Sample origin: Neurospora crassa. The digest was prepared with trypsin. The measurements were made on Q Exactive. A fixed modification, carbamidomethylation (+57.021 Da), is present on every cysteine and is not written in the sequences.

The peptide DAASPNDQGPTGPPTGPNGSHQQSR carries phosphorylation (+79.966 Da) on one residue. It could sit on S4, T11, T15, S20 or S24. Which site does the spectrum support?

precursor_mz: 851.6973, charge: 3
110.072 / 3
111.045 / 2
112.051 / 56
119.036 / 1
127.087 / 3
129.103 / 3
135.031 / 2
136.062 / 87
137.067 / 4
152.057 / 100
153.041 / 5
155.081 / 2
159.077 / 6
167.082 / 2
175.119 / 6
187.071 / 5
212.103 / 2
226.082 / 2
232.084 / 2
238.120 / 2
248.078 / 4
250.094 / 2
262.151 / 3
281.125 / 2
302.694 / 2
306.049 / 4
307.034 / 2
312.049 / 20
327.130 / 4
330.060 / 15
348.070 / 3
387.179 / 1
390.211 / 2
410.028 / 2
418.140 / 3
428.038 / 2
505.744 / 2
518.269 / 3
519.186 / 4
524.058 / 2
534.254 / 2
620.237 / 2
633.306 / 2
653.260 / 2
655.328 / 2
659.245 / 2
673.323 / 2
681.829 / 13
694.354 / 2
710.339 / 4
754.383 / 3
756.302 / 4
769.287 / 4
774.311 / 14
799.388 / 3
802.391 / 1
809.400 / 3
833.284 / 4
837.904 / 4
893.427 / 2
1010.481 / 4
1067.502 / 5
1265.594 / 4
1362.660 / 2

The site that agrees with y_16++ at 809.400 and y_17++ at 837.904 is S4 and not T11. Modification at S4 explains y_13++ at 681.829, y_14++ at 710.339 and y_12+ at 1265.594; modification at T15 does not. The observation of y_13++ at 681.829, y_10+ at 1067.502 and y_12+ at 1265.594 is consistent with S4 and inconsistent with S20. S4 is the modified position, so the peptide reads DAAS[Phospho]PNDQGPTGPPTGPNGSHQQSR.

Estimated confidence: 99%
Fragment annotation:
ion	m/z
y_13++	681.829
y_1+	175.119
a_2+	159.077
b_2+	187.071
y_10+	1067.502
y_12+	1265.594
b_4-H3PO4+	327.130
y_9+	1010.481
y_14++	710.339
y_17++	837.904
y_4+	518.269
y_2+	262.151
y_7+	799.388
imm(H)	110.072
y_16++	809.400
y_10++	534.254
y_3+	390.211
y_12++	633.306
y_13-NH3++	673.323
y_5+	655.328
y_13+	1362.660
y_9++	505.744
b_7-H3PO4+	653.260
y_18-NH3++	893.427